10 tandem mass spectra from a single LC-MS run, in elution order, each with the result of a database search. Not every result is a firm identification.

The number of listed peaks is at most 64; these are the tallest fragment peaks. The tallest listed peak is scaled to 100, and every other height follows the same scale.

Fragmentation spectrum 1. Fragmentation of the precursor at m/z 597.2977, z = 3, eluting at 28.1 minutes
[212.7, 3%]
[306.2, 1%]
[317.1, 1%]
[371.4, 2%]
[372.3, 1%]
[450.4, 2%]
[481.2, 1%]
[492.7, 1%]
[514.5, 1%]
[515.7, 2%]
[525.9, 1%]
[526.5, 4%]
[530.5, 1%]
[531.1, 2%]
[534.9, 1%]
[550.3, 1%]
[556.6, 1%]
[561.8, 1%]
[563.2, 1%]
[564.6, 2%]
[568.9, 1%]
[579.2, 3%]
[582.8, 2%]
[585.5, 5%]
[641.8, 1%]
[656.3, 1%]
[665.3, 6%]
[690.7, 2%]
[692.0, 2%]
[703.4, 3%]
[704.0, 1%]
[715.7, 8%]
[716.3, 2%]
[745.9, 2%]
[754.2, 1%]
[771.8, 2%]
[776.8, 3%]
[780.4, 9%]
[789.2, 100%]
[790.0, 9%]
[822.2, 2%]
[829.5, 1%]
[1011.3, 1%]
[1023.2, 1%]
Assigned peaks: 665.3: y12^2 | 715.7: b13^2 or y13^2 | 780.4: y14-H2O^2 or a7 | 789.2: y14^2
Peptide: LVFTPLHGTGQMM(ox)GER - tentative; LVFTPLHGTGQM(ox)MGER - speculative
Taxon: Trichococcus patagoniensis
Observed mass: 1788.871 Da

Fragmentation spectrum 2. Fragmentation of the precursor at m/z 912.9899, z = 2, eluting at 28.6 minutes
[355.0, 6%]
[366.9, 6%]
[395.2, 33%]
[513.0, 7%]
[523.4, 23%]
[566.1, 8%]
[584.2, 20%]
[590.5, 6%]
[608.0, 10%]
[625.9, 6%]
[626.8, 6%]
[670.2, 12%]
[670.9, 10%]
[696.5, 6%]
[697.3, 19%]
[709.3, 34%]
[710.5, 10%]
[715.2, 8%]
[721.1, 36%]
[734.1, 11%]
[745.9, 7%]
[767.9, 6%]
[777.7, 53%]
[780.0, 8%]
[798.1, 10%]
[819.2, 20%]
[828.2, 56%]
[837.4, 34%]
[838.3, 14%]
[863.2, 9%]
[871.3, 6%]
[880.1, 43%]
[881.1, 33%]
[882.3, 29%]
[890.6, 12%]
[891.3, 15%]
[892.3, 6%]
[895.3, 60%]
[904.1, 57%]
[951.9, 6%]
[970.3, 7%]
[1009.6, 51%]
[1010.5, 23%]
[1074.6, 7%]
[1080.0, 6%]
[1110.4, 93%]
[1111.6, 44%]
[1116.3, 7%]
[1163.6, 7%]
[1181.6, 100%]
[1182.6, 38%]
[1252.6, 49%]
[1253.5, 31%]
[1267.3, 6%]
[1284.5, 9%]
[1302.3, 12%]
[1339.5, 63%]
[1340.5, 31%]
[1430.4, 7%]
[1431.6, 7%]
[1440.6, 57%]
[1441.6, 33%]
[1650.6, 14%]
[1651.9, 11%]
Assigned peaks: 395.2: y3 | 523.4: y4 | 670.2: y12^2 | 697.3: b8-H2O | 709.3: y5 | 715.2: b8 | 721.1: y13^2 | 777.7: y14^2 | 819.2: y6-H2O or y15-H2O^2 | 828.2: y15^2 | 837.4: y6 | 838.3: y6 iso1 | 890.6: y7-H2O | 891.3: y7-NH3 | 892.3: y7-NH3 iso1 | 904.1: parent-H2O^2 | 1009.6: y8 | 1010.5: y8 iso1 | 1110.4: y9 | 1111.6: y9 iso1 | 1116.3: b12 | 1163.6: y10-H2O | 1181.6: y10 | 1182.6: y10 iso1 | 1252.6: y11 | 1253.5: y11 iso1 | 1284.5: b13-H2O | 1339.5: y12 | 1340.5: y12 iso1 | 1440.6: y13 | 1441.6: y13 iso1 | 1650.6: b16
Peptide: GITITSAATTAQWKGYR - firm
PTMs: none
Calculated mass: 1823.9530 Da
Matched intensity: 73%
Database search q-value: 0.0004
Taxon: Trichococcus patagoniensis
Observed mass: 1823.965 Da
Stretches of unproven order: G1-I2, T10-A11, G15-Y16

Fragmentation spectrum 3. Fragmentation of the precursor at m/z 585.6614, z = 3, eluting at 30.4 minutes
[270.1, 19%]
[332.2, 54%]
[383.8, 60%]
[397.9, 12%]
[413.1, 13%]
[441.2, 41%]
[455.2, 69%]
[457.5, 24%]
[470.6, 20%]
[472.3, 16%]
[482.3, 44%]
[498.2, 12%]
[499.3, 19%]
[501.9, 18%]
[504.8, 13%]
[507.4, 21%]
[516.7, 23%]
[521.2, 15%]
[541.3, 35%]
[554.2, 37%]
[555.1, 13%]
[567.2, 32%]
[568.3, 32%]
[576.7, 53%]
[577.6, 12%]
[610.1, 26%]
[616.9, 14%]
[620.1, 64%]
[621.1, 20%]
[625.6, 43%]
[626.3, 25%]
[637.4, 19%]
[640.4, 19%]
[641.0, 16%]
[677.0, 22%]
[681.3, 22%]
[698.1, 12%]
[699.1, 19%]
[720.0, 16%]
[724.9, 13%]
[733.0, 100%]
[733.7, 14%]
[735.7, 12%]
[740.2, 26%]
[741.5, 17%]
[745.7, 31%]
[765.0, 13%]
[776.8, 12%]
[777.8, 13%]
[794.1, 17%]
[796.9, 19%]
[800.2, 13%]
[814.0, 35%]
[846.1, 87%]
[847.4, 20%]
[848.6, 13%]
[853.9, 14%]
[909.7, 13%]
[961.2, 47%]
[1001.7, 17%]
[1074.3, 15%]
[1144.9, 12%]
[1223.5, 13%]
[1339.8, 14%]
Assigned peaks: 270.1: b2 | 455.2: b8^2 | 504.8: y5 | 610.1: b5 | 616.9: b11-H2O^2 | 620.1: y6 | 621.1: y6 iso1 | 625.6: b11^2 | 637.4: y12^2 | 681.3: b6 or b12-H2O^2 | 733.0: y7 | 733.7: b13^2 | 794.1: b7 | 800.2: y15^2 | 846.1: y8 | 961.2: y9 | 1074.3: y10
Peptide: RLPDKAIDLIDESAAK - firm
PTMs: none
Calculated mass: 1753.9574 Da
Matched intensity: 37%
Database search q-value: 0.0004
Taxon: Trichococcus patagoniensis
Observed mass: 1753.962 Da
Stretches of unproven order: P3-D4, E12-S13, A14-K16

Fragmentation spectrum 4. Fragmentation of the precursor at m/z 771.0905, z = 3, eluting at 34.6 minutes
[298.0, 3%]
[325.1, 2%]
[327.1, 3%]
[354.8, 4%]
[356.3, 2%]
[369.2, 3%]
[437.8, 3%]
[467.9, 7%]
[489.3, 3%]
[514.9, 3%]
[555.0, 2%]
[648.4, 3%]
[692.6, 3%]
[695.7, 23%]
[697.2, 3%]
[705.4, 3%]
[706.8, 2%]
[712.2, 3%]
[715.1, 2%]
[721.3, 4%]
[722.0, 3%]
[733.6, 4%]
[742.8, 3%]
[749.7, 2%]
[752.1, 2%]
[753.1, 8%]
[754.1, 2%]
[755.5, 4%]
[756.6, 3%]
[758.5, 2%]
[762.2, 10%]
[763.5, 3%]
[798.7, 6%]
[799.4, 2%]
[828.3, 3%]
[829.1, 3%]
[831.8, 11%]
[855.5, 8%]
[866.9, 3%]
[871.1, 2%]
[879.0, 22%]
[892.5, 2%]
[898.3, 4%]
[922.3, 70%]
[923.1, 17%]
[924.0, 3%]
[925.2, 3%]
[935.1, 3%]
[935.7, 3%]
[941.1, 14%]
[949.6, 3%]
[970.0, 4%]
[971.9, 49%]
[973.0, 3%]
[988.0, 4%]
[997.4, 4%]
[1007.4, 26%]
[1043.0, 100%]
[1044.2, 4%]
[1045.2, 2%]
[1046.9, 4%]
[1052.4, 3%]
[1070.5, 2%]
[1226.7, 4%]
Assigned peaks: 369.2: b4 | 695.7: y22^3 | 763.5: y16^2 | 879.0: y18^2 | 922.3: y19^2 | 971.9: y20^2 | 1007.4: y21^2 | 1043.0: y22^2 | 1226.7: y13
Peptide: IIAAVSC(cam)ADAIVVGPGIGKSDAAR - firm
PTMs: carbamidomethylation on C7
Calculated mass: 2310.2366 Da
Matched intensity: 58%
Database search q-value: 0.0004
Taxon: Trichococcus patagoniensis
Observed mass: 2310.250 Da
Stretches of unproven order: C7-A8, D9-I11, V12-R24

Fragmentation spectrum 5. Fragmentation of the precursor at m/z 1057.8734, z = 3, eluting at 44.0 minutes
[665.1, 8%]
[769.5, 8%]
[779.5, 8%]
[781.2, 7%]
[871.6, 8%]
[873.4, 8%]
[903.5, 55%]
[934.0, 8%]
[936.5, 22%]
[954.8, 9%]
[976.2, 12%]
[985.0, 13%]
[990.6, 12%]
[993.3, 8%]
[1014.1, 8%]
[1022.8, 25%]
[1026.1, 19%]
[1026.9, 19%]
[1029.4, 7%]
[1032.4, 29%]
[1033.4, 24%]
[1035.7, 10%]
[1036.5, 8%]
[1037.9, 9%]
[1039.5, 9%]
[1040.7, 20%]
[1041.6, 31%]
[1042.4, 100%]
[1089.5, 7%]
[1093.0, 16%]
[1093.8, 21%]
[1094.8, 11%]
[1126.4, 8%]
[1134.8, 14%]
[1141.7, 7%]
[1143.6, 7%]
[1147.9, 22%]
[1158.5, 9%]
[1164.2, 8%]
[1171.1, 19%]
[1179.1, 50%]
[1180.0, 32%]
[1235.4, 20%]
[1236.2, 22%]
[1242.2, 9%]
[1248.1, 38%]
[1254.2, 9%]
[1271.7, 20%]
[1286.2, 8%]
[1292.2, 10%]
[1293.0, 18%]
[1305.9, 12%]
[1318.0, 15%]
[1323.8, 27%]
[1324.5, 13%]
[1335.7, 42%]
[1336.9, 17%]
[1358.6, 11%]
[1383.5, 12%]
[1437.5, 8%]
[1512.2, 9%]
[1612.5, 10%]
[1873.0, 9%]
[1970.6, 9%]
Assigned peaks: 903.5: y8 | 1032.4: y9 | 1033.4: y9 iso1 | 1041.6: b22^2 | 1042.4: b11 | 1089.5: y10 | 1324.5: b14-NH3 | 1358.6: y27^2 | 1383.5: b29^2 | 1437.5: y29^2
Peptide: NLATGSNVEVGEAVGTIAAQSIGEPGTQLTMR - good
PTMs: none
Calculated mass: 3170.5878 Da
Matched intensity: 27%
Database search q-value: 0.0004
Taxon: Trichococcus patagoniensis
Observed mass: 3170.598 Da
Stretches of unproven order: N1-A3, T4-G5, S6-G11, E12-I22, P25-L29, T30-R32

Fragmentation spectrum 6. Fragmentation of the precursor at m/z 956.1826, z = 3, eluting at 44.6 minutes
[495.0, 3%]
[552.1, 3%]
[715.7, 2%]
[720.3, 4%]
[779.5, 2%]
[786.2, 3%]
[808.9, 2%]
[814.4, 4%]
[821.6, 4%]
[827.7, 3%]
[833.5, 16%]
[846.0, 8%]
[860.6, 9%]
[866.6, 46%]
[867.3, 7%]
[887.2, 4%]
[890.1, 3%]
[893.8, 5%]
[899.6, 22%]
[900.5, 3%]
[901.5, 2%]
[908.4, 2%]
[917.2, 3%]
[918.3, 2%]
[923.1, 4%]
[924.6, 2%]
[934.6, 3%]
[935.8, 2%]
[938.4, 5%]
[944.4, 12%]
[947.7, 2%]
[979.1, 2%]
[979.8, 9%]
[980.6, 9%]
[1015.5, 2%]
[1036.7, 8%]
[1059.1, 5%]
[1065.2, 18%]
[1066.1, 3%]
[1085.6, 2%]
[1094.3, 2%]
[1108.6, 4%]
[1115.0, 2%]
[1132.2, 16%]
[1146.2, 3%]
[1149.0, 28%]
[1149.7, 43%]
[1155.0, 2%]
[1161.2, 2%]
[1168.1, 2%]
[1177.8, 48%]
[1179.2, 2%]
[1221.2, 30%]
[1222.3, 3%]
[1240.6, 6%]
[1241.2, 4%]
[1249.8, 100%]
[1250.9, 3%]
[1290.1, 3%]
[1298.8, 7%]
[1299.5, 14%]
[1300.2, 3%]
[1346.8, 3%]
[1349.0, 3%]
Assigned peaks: 821.6: y7 | 833.5: b18^2 or y25^3 | 860.6: y26-H2O^3 | 866.6: y26^3 | 899.6: y27^3 | 908.4: b11 | 944.4: y17^2 | 979.8: y18^2 or b12 | 1015.5: y9 | 1036.7: y19^2 | 1059.1: b23^2 | 1065.2: y20^2 | 1108.6: b24^2 | 1149.0: y22^2 | 1177.8: y23^2 | 1221.2: y24^2 | 1249.8: y25^2 | 1299.5: y26^2 | 1346.8: b28^2 | 1349.0: y27^2
Peptide: VAVVGSGPAGLATAHYLTSVGHAVTVFER - firm
PTMs: none
Calculated mass: 2865.5137 Da
Matched intensity: 65%
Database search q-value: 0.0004
Taxon: Trichococcus patagoniensis
Observed mass: 2865.526 Da
Stretches of unproven order: V1-A2, P8-A9, T13-V20, G21-H22, T25-E28

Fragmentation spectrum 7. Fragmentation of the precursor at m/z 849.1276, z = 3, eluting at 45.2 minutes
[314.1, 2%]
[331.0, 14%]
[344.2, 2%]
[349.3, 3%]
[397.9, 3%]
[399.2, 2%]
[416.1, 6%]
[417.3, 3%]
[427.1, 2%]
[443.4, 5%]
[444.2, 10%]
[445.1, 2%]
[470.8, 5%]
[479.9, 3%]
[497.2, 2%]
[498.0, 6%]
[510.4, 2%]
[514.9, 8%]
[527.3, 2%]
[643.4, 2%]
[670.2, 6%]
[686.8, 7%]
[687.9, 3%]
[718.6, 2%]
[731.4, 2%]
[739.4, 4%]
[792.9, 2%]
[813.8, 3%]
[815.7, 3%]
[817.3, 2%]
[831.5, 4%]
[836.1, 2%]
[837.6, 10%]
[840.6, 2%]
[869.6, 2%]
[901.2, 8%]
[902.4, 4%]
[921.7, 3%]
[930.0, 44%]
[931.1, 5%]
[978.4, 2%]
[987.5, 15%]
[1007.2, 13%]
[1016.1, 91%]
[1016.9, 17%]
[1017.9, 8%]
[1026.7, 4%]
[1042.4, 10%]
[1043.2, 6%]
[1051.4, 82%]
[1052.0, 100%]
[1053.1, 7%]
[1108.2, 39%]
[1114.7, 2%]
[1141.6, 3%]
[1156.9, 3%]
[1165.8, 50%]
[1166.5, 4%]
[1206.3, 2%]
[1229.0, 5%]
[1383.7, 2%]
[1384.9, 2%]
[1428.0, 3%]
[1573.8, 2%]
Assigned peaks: 331.0: b3 | 416.1: a4 | 427.1: b4-NH3 | 444.2: b4 | 445.1: b4 iso1 | 498.0: b5-NH3 | 514.9: b5 | 670.2: b7-NH3 | 901.2: y17^2 | 930.0: y18^2 | 978.4: y19-H2O^2 | 987.5: y19^2 | 1007.2: y20-H2O^2 | 1016.1: y20^2 | 1042.4: y21-H2O^2 or b21-NH3^2 | 1052.0: y21^2 | 1108.2: y22^2 | 1165.8: y23^2
Peptide: TNDIAGDGTTTATVLTQAIVREGLK - good
PTMs: none
Calculated mass: 2544.3395 Da
Matched intensity: 64%
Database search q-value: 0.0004
Taxon: Trichococcus patagoniensis
Observed mass: 2544.361 Da
Stretches of unproven order: T1-N2, T9-K25

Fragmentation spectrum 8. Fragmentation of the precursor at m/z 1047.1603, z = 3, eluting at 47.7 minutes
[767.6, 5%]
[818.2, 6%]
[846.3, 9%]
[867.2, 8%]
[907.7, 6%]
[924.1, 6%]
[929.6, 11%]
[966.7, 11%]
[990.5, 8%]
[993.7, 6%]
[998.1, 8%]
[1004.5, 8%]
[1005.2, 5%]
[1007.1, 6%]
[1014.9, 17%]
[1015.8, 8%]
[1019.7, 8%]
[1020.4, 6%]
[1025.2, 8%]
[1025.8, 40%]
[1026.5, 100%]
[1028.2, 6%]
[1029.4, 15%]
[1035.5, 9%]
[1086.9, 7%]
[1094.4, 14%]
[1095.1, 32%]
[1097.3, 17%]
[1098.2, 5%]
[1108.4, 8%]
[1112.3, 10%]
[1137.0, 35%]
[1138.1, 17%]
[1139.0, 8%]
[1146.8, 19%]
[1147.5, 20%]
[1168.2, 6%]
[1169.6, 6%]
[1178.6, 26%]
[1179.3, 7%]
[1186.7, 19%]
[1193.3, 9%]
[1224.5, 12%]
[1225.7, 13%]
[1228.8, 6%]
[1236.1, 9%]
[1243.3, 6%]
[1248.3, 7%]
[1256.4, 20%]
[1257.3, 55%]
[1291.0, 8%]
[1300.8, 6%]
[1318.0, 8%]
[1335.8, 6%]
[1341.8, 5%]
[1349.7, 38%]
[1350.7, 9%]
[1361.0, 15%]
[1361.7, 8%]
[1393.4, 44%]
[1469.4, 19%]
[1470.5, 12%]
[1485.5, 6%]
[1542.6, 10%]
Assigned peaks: 846.3: y10 | 966.7: y29^3 | 1108.4: y22^2 | 1112.3: b21^2 | 1137.0: y23^2 | 1147.5: b22^2 | 1186.7: y24^2 | 1225.7: b13-H2O | 1236.1: y25^2 | 1300.8: y26^2 | 1361.0: b27^2
Peptide: GANILAEVVGYGVTC(cam)DAYHMTAPSADGSGAGK - good
PTMs: carbamidomethylation on C15
Calculated mass: 3138.4386 Da
Matched intensity: 17%
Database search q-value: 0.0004
Taxon: Trichococcus patagoniensis
Observed mass: 3138.459 Da
Stretches of unproven order: G1-N3, I4-A6, Y11-T21, P23-G27, S28-K32

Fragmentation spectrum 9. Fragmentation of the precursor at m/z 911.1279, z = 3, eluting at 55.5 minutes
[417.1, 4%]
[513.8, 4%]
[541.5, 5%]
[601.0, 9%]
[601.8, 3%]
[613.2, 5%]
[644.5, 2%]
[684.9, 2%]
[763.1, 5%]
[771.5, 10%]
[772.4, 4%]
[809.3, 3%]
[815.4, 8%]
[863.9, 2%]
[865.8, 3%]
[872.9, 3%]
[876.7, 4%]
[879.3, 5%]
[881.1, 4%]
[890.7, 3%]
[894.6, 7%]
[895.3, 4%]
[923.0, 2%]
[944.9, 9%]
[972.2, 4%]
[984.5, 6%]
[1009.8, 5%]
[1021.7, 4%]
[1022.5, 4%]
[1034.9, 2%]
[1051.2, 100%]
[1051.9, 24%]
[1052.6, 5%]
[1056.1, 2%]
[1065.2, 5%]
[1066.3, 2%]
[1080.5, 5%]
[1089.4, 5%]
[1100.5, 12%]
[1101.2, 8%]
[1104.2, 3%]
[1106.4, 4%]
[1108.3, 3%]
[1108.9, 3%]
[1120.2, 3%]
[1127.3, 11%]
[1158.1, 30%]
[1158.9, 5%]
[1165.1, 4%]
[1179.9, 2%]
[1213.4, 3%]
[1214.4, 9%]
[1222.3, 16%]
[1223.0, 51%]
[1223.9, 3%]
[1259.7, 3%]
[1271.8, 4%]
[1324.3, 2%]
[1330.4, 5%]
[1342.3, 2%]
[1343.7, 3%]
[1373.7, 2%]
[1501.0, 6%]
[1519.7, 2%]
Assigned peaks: 417.1: b3 | 601.0: y5 | 601.8: y5 iso1 | 771.5: y7 | 772.4: y7 iso1 | 944.9: y16^2 | 1051.2: y18^2 | 1100.5: y19^2 | 1158.1: y20^2 | 1214.4: b21^2 or y21-NH3^2 | 1223.0: y21^2
Peptide: TWEDVPDEIKETFEKIGIPEAER - firm
PTMs: none
Calculated mass: 2730.3388 Da
Matched intensity: 50%
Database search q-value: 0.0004
Taxon: Trichococcus patagoniensis
Observed mass: 2730.362 Da
Stretches of unproven order: T1-W2, P6-D7, E8-I16, G17-I18, P19-R23

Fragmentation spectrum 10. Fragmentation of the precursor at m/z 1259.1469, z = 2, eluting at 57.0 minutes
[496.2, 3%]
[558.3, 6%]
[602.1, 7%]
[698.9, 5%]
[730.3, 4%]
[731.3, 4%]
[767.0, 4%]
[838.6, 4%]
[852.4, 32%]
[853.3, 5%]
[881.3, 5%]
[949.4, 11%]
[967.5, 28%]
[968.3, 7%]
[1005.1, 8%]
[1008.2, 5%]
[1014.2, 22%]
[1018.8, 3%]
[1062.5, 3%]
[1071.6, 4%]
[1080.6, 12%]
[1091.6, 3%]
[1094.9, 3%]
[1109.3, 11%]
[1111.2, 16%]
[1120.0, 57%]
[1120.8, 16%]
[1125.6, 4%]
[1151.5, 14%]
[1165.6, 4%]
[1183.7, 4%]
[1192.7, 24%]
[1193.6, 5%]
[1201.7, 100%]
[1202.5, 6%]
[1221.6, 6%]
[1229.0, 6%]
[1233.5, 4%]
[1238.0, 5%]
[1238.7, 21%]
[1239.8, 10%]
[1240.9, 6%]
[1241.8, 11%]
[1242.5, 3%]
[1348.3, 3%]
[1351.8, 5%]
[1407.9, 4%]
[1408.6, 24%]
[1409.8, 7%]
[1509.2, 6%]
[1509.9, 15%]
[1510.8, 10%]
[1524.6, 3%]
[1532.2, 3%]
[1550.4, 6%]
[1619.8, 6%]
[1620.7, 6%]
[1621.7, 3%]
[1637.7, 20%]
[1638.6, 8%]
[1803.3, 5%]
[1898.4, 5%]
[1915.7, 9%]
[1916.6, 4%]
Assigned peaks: 767.0: b6 | 852.4: y7 | 853.3: y7 iso1 | 949.4: y8-H2O or y17^2 | 967.5: y8 | 968.3: y8 iso1 | 1008.2: b8 | 1014.2: y18^2 | 1071.6: y19^2 | 1080.6: y9 | 1109.3: b9 | 1111.2: y20-H2O^2 | 1120.0: y20^2 | 1151.5: y10 | 1192.7: y21-H2O^2 | 1201.7: y21^2 | 1221.6: y11-NH3 | 1238.7: y11 | 1239.8: y11 iso1 | 1351.8: y12 | 1408.6: y13 | 1509.9: y14 | 1510.8: y14 iso1 | 1619.8: y15-H2O | 1637.7: y15 | 1638.6: y15 iso1 | 1915.7: b17 | 1916.6: b17 iso1
Peptide: DYPDEFIQTGISAIDHLNTLVR - firm
PTMs: none
Calculated mass: 2516.2547 Da
Matched intensity: 73%
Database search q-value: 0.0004
Taxon: Trichococcus patagoniensis
Observed mass: 2516.279 Da
Stretches of unproven order: E5-F6, H16-L17, N18-R22

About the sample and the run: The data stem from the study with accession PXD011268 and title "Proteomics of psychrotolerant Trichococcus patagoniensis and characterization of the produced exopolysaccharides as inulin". Biological source: Trichococcus patagoniensis. Sample conditions: strain: DSM 18806T; material: cells; treatment: growth at 0 °C; extract: French press lysate, in-gel tryptic digest; fraction: gel slice b. Proteolysis was carried out with trypsin. Acquisition details: instrument LTQ Orbitrap, fragmentation CID. Expect fragment mass errors of up to 0.5 m/z.